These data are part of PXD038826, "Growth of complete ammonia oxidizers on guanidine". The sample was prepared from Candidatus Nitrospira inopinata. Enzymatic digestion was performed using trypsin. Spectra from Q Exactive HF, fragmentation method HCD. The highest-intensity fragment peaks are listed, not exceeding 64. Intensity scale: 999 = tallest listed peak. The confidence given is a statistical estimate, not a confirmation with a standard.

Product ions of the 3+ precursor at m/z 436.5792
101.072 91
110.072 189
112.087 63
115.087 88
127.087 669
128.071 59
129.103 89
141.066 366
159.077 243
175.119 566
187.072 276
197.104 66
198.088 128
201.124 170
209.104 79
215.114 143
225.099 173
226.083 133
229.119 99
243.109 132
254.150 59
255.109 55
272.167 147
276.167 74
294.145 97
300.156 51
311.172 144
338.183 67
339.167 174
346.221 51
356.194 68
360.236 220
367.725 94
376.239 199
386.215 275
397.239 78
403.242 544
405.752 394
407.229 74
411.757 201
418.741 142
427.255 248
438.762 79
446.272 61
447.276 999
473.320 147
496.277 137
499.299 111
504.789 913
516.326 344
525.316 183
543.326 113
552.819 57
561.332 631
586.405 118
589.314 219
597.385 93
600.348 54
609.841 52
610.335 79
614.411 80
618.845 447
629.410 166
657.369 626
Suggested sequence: ADLDAAHAIVRR (confidence 0.99)
Intensity explained: 49% | Backbone bonds with an ion: 8 of 11 | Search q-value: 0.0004 | Protein match: 5-methyltetrahydropteroyltriglutamate--homocysteine methyltransferase (metE, A0A0S4KPR4) | Location: 304-315 | Organism: Candidatus Nitrospira | Precursor neutral mass: 1306.716 Da | Residues whose order the peaks leave open: A8-R11
Matched peaks: 447.276 [y(8)^2] | 504.789 [y(9)^2] | 561.332 [y(10)^2] | 175.119 [y(1)] | 403.242 [y(7)-NH3^2] | 618.845 [y(11)^2] | 187.072 [b(2)] | 159.077 [a(2)] | 411.757 [y(7)^2] | 376.239 [y(6)^2] | 110.072 [immonium H] | 201.124 [int. DL-CO] | 496.277 [y(9)-NH3^2] | 229.119 [int. DL] | 367.725 [y(6)-NH3^2] | 597.385 [y(5)-NH3] | 614.411 [y(5)] | 438.762 [y(8)-NH3^2] | 610.335 [y(11)-NH3^2] | 209.104 [int. AH] | 112.087 [immonium R-NH3] | 552.819 [y(10)-NH3^2] | 609.841 [y(11)-H2O^2] | 300.156 [b(3)]